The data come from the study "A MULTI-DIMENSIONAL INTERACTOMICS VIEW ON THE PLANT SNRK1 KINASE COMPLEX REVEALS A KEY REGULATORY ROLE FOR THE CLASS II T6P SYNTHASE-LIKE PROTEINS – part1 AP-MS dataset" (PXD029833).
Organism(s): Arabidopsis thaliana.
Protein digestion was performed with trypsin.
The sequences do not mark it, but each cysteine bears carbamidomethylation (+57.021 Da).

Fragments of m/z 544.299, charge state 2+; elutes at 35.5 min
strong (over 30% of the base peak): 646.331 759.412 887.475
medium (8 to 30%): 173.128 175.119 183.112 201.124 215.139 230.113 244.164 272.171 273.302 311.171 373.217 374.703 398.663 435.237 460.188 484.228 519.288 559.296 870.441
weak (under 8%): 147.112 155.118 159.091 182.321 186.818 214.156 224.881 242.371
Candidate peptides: {"VTQLSWTPR": "99%"}
Matched intensity: 76%
Measured neutral mass: 1086.583 Da
Order not fixed by the main ion series: V1-T2
Matched peaks: imm. W at 159.091; a2+ at 173.128; y1+ at 175.119; b2-H2O+ at 183.112; b2+ at 201.124; internal TQ at 230.113; y2+ at 272.171; b3-H2O+ at 311.171; y3+ at 373.217; y7-H2O++ at 435.237; y4+ at 559.296; y5+ at 646.331; y6+ at 759.412; y7-NH3+ at 870.441; y7+ at 887.475